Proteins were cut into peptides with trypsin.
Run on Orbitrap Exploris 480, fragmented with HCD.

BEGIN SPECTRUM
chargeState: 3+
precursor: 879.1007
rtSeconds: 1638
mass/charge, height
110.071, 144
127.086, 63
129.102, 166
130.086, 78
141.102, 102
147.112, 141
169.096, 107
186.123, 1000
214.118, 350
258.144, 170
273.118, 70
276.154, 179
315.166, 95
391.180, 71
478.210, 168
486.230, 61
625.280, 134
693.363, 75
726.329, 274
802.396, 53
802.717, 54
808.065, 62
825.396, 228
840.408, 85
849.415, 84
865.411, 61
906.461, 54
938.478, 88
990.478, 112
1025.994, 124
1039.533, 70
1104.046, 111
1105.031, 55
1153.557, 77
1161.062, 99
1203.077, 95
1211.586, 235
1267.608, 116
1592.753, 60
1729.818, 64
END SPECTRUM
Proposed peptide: NVTNGVAHIHSTHNNTIVTFSDEK
Confidence: 0.99
Molecular formula: C112H175N35O39; Theoretical neutral mass: 2634.2786 Da; Error: +0.6 ppm; Intensity explained: 90%; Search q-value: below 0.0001; Order not fixed by the main ion series: N1-V2, H8-I9, S11-H13
Marked peaks: H immonium = 110.071 | y1-H2O = 129.102 | y1-NH3 = 130.086 | y1 = 147.112 | a2 = 186.123 | b2 = 214.118 | y2-H2O = 258.144 | internal TNG = 273.118 | y2 = 276.154 | b3 = 315.166 | y3 = 391.180 | y4 = 478.210 | b5 = 486.230 | y5 = 625.280 | y6 = 726.329 | y22 3+ = 808.065 | y7 = 825.396 | b16-H2O 2+ = 840.408 | b16 2+ = 849.415 | y15 2+ = 865.411 | y8 = 938.478 | y17 2+ = 990.478 | y18 2+ = 1025.994 | y9 = 1039.533 | y20 2+ = 1104.046 | y10 = 1153.557 | y21 2+ = 1161.062 | y22-NH3 2+ = 1203.077 | y22 2+ = 1211.586 | y11 = 1267.608 | y14 = 1592.753 | y15 = 1729.818